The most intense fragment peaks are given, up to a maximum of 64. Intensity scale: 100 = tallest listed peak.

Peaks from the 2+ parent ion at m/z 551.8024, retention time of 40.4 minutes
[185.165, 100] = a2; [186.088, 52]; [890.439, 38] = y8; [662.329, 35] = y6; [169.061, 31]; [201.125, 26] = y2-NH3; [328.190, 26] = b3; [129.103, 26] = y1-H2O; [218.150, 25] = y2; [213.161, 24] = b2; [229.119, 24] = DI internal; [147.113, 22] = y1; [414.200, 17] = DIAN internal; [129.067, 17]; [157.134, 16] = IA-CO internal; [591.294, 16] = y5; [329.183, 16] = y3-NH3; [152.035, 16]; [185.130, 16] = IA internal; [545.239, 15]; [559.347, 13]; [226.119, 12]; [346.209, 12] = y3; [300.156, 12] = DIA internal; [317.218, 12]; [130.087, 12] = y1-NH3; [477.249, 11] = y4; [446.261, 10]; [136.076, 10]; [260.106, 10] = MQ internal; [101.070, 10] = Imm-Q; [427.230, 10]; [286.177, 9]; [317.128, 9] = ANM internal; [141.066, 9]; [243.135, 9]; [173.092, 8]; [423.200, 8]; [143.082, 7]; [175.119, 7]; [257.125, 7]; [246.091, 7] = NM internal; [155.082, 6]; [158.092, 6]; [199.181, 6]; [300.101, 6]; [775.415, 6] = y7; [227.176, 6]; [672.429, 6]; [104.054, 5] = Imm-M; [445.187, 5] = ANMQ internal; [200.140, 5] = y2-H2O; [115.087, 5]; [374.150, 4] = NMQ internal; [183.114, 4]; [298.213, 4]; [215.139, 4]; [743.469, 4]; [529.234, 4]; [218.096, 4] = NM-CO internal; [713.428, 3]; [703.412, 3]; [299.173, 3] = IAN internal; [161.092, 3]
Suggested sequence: IVDIANMQAK
How sure: very strong, 99%
PTMs: none
Molecular formula: C47H83N13O15S
Monoisotopic mass: 1101.5852 Da
Precursor mass error: +4.5 ppm
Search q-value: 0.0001
Protein: Uncharacterized protein (HMPREF9195_02368, A0AA87TFG2)
Position in protein: 451-460
Precursor neutral mass: 1101.590 Da
Stretches of unproven order: I1-V2
Apparently also in the isolation window: GQATALIEVAK (2+, m/z 550.82): b2 186.09, b3 257.13, y3 317.22, y4 446.26, y5 559.35, y6 672.43, y7 743.47

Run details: Sample details: organism: Treponema sp. T19; material: cell pellet. The sample was digested using trypsin. The measurements were made on Q Exactive.